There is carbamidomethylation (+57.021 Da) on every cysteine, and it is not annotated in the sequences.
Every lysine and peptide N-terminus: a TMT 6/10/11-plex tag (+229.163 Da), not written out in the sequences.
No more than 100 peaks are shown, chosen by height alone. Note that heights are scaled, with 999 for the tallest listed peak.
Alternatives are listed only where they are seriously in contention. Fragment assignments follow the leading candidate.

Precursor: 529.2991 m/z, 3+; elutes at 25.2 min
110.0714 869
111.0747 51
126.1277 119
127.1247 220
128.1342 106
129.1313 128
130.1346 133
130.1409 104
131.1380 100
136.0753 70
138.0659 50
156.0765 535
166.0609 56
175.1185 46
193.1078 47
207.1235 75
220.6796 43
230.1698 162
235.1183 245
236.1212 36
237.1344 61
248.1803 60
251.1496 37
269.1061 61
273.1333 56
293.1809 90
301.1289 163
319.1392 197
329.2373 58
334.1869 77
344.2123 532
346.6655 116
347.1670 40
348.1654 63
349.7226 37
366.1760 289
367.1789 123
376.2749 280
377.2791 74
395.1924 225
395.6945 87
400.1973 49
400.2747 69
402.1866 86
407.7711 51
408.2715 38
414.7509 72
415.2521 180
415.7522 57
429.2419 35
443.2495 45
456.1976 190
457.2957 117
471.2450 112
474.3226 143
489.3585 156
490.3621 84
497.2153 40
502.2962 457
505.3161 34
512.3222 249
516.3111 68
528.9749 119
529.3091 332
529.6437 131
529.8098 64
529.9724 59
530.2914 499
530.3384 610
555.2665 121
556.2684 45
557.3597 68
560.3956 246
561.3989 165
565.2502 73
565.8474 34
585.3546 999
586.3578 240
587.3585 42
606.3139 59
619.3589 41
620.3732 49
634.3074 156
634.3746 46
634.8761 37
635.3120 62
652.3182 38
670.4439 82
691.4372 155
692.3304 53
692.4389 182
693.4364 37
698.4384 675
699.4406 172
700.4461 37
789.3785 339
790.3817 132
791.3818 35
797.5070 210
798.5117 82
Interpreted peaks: 156.0765 is y1 +H; 319.1392 is y2 +Y; 456.1976 is y3 +H; 555.2665 is y4 +V; 692.3304 is y5 +H; 346.6655 is y5^2+; 789.3785 is y6 +P; 395.1924 is y6^2+; 329.2373 is b1 +V; 400.2747 is b2 +A; 457.2957 is b3 +G; 585.3546 is b4 +Q; 698.4384 is b5 +L; 797.5070 is b6 +V; 516.3111 is b8^2+ +PH; 565.8474 is b9^2+ +V; 634.3746 is b10^2+ +H; 138.0659 is y1-18; 301.1289 is y2-18; 557.3597 is a4; 670.4439 is a5; 207.1235 is int(PH-28); 235.1183 is int(PH); 237.1344 is int(HV); 334.1869 is int(VPH); 400.1973 is int(VHY); 471.2450 is int(PHVH); 634.3074 is int(PHVHY); 110.0714 is imm H; 136.0753 is imm Y; 230.1698 is intact tag; 126.1277 is reporter ion; 127.1247 is reporter ion; 128.1342 is reporter ion; 129.1313 is reporter ion; 130.1346 is reporter ion; 130.1409 is reporter ion; 131.1380 is reporter ion; 111.0747 is imm H 13C; 236.1212 is int(PH) 13C; 347.1670 is y5^2+ 13C; 395.6945 is y6^2+ 13C; 556.2684 is y4 13C; 586.3578 is b4 13C; 587.3585 is b4 13C2; 634.8761 is b10^2+ 13C; 635.3120 is int(PHVHY) 13C; 699.4406 is b5 13C; 700.4461 is b5 13C2; 790.3817 is y6 13C; 791.3818 is y6 13C2; 798.5117 is b6 13C
Matches: {"VAGQLVPHVHYH": 0.99}
Modifications: only the fixed ones; Molecular formula: C71[13C]4H113N20[15N]O17; Calculated monoisotopic mass: 1584.8728 Da; Matched intensity: 56%; Cleavages seen: 11 of 11; Source protein: HIT family protein (DQK91_03775, A0A6P1ZLZ5); Residues: 93-104; Taxon: Oceanidesulfovibrio marinus; Precursor neutral mass: 1584.875 Da; Specificity: one end was not made by the enzyme

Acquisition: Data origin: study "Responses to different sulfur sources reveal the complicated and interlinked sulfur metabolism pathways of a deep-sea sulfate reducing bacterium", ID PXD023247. Taxon: Oceanidesulfovibrio marinus. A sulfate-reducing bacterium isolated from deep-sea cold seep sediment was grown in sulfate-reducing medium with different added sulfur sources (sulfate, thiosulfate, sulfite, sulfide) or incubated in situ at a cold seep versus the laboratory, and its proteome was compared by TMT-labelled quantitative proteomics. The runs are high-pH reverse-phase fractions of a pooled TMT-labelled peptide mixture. The sample: run type: fraction series; strain: CS1; material: cells. The proteins underwent trypsin digestion. MS instrument: Q Exactive Plus | fragmentation: HCD.